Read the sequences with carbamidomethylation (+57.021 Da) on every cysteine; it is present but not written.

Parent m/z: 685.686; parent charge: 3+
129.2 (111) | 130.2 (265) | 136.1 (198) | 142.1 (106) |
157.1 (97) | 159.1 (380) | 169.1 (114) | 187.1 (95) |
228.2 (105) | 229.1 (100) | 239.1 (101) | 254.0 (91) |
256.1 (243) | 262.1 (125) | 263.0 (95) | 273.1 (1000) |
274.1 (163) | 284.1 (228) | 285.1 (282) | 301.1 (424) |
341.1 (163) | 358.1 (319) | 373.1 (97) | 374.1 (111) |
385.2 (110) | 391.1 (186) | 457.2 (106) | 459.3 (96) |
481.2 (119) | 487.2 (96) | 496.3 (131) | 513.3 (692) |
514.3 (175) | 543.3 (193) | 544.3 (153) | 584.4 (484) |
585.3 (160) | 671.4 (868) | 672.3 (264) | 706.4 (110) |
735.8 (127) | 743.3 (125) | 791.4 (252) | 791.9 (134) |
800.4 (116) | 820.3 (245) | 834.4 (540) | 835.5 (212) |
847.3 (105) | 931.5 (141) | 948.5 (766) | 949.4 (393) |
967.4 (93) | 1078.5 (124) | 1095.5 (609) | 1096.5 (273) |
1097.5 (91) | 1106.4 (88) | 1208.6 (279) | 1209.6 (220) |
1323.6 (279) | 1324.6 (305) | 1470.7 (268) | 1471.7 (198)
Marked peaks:
  513.3 y(4)
  584.4 y(5) +A
  671.4 y(6) +S
  834.4 y(7) +Y
  948.5 y(8) +N
  1095.5 y(9) +F
  1208.6 y(10) +L
  1323.6 y(11) +D
  1470.7 y(12) +F
  735.8 y(12) 2+
  800.4 y(13) 2+ +Q
  301.1 b(2) +NW
  358.1 b(3) +G
  457.2 b(4) +V
  847.3 b(7) +QFD
  481.2 b(8) 2+ +L
  820.3 b(14) 2+
  285.1 y(2)-H2O
  496.3 y(4)-NH3
  931.5 y(8)-NH3
  1078.5 y(9)-NH3
  284.1 b(2)-NH3
  341.1 b(3)-NH3
  273.1 a(2)
  136.1 Y immonium
  159.1 W immonium
  514.3 y(4) isotope
  672.3 y(6) isotope
  835.5 y(7) isotope
  949.4 y(8) isotope
  1096.5 y(9) isotope
  1209.6 y(10) isotope
Suggested sequence: NWGVQFDLFNYSAPLRK - very strong, 99%
Formula: C97H139N25O25 | Calculated monoisotopic mass: 2054.0374 Da | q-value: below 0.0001 | Observed mass: 2054.036 Da

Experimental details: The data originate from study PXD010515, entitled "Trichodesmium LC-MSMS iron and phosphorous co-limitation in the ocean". The specimen is from Trichodesmium erythraeum IMS101. Experimental condition: strain: IMS101. The protein sample was treated with trypsin for digestion. Instrument: Orbitrap Fusion. Fragments were measured at unit resolution, so match them within 0.5 m/z.